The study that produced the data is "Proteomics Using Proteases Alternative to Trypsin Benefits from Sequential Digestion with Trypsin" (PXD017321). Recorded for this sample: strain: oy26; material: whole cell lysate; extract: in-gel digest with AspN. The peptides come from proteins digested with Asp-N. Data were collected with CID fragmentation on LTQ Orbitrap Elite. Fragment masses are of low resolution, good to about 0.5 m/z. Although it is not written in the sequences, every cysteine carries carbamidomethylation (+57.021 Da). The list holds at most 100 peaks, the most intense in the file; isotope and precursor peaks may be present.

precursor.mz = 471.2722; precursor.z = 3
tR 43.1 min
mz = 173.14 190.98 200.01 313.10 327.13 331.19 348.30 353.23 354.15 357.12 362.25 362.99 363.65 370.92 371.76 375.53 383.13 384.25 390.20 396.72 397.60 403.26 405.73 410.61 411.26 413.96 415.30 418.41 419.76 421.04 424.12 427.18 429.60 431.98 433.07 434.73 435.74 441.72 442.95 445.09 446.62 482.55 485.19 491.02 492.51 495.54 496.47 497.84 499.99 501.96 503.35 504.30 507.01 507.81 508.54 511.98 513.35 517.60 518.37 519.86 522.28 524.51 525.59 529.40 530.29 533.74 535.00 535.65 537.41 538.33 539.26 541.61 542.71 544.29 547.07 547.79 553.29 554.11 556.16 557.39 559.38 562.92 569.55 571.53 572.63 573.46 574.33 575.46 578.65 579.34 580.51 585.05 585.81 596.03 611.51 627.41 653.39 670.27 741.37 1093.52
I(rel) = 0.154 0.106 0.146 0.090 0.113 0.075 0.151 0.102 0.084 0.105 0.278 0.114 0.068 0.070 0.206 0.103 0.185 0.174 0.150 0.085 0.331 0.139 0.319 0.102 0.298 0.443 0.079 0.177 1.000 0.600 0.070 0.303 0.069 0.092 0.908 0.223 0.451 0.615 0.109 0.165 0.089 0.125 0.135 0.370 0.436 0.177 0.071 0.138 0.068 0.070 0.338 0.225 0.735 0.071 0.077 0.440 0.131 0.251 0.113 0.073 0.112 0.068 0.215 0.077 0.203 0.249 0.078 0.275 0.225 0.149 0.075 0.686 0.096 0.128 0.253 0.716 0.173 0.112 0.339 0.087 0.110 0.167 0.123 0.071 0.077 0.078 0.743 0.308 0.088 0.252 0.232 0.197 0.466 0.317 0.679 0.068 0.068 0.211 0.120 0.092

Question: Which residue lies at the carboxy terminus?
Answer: A, that is, alanine.

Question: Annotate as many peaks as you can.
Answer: b2 or y2-H2O (173.14); y2 (190.98); y8^2 (371.76); y4 (390.20); y12^3 (413.96); b8^2 (419.76); y13^3 (433.07); b13^3 (441.72); y5 (503.35); b10^2 (511.98); b11^2 (547.79); b5 or y11^2 (556.16); y6 (574.33); y6 isotope (575.46); b12^2 (611.51); y7-H2O (627.41); b6 (670.27); b11 (1093.52)

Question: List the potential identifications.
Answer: DGKRVNPAAIAKTA, 0.99

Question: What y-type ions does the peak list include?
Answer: y2, y4, y5, y6, y8, y12 and y13.

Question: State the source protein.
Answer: Small ribosomal subunit protein eS26A (rps2601, Q9UT56), residues 106 to 119.